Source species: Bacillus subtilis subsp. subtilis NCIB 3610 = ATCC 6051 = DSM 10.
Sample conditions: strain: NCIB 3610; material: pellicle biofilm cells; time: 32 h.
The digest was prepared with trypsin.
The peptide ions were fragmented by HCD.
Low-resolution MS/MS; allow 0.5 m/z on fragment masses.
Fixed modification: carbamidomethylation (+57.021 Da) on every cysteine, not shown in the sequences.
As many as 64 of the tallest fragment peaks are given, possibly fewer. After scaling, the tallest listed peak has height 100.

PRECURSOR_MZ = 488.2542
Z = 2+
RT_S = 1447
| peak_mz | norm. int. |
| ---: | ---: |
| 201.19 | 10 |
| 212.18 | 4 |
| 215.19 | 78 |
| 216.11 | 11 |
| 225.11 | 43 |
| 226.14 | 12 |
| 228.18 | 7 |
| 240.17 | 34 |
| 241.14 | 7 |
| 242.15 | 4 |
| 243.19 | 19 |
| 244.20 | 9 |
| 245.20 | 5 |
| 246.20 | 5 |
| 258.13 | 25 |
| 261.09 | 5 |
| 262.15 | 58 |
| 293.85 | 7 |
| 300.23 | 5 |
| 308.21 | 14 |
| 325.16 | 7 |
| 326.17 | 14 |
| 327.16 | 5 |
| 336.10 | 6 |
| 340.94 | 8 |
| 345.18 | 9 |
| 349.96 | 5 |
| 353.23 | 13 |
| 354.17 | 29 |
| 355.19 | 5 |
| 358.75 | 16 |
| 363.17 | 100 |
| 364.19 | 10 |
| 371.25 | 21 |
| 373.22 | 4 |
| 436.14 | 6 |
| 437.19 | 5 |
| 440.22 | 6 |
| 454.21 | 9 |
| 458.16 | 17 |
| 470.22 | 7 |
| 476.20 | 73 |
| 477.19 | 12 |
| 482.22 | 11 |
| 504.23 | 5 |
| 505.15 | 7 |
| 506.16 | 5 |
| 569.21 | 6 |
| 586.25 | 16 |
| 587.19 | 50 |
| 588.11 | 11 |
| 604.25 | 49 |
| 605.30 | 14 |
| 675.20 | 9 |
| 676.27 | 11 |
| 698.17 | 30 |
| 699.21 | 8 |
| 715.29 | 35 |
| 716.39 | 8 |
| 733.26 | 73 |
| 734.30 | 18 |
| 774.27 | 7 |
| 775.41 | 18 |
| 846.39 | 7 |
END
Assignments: a(2) at 215.19, b(2)-H2O at 225.11, b(2) at 243.19, y(2) at 262.15, y(3)-H2O at 345.18, b(3)-H2O at 354.17, b(3)-H2O M+1 at 355.19, y(3) at 363.17, y(3) M+1 at 364.19, y(4) at 476.20, y(4) M+1 at 477.19, b(4)-H2O at 482.22, y(5)-H2O at 586.25, y(5) at 604.25, y(5) M+1 at 605.30, y(6) at 733.26, y(6) M+1 at 734.30, y(7) at 846.39
Match: ELEQLTDK
Confidence in the match: near certain
Modifications: none
Formula: C41H70N10O17
Theoretical neutral mass: 974.4920 Da
Explained intensity: 54%
Backbone bonds with an ion: 6 of 7
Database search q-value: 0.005
Taxon: Bacillus subtilis
Precursor neutral mass: 974.494 Da